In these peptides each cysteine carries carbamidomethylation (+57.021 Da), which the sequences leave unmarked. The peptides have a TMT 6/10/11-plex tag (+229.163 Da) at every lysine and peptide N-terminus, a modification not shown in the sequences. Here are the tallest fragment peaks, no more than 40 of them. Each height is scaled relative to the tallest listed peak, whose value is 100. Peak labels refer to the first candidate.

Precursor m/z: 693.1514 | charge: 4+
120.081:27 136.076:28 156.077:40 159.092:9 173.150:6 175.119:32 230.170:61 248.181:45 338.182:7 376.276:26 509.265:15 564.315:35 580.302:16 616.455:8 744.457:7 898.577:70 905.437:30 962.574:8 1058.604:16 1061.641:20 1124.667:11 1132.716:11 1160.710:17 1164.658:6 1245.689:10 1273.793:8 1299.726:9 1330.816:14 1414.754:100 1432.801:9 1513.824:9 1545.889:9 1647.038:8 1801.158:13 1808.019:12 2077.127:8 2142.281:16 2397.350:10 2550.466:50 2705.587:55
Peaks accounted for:
175.119  y1 +R
564.315  y4 +FLE
905.437  y7 +PED
1432.801  y10 +GLK
1545.889  y11 +L
1808.019  y13 +YV
962.574  b4
898.577  b4-CH4SO
1061.641  b5-CH4SO
1160.710  b6-CH4SO
1273.793  b7-CH4SO
1330.816  b8-CH4SO
1801.158  b10-CH4SO
2142.281  b13-CH4SO
120.081  imm(F)
136.076  imm(Y)
230.170  tag ion
Leading candidate: M(+15.99)KLDYVLGLKPEDFLER
Match probability: 90%
PTMs: oxidation on M1 | Formula: C119[13C]12H212N25[15N]3O34S | Monoisotopic mass: 2768.5755 Da | Intensity explained: 46% | Backbone bonds with an ion: 6 of 16 | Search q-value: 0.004 | Observed mass: 2768.576 Da | Order taken from the database: M1-D4, Y5-V6, G8-K10, P11-D13, F14-E16

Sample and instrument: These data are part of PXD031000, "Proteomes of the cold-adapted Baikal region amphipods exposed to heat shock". Sample details: organism: Gammarus lacustris; material: whole body; mixed conditions: heat shock (24.6 °C, 24 h), control 6 °C before and after exposition, pooled reference. Digestion was done with trypsin. For these measurements the instrument was Q Exactive. Fragment peaks have been charge-reduced to 1+ wherever their charge could be determined.